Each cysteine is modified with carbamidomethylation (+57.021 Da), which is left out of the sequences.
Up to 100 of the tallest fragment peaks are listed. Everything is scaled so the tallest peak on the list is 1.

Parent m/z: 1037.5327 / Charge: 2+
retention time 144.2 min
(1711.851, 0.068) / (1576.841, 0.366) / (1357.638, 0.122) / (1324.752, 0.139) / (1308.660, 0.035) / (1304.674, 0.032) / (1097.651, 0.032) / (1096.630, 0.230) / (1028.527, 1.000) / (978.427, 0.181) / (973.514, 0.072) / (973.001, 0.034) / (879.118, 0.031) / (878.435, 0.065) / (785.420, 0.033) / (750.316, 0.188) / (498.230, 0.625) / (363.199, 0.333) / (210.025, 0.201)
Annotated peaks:
y3 363.199
b4 498.230
b6 750.316
y7 785.420
y17²⁺ 973.001
b8 978.427
parent-H2O²⁺ 1028.527
y10 1096.630
y12 1324.752
y14 1576.841
b15 1711.851
Best match: ERPDHDIDVVIPIPDTSR [0.90]
Modified residues: none | Calculated monoisotopic mass: 2073.0491 Da | Share of listed intensity explained: 84% | From protein: Amidophosphoribosyltransferase (purF, Q88LD5) | Taxon: Pseudomonas putida | Order taken from the database: R2-D4, H5-D6, I7-D8, V9-I11, P12-D15, T16-R18

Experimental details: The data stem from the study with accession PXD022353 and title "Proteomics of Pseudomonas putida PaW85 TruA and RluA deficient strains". This sample is of Pseudomonas putida KT2440 origin. Enzyme: trypsin. The experiment used LTQ Orbitrap XL as its mass spectrometer.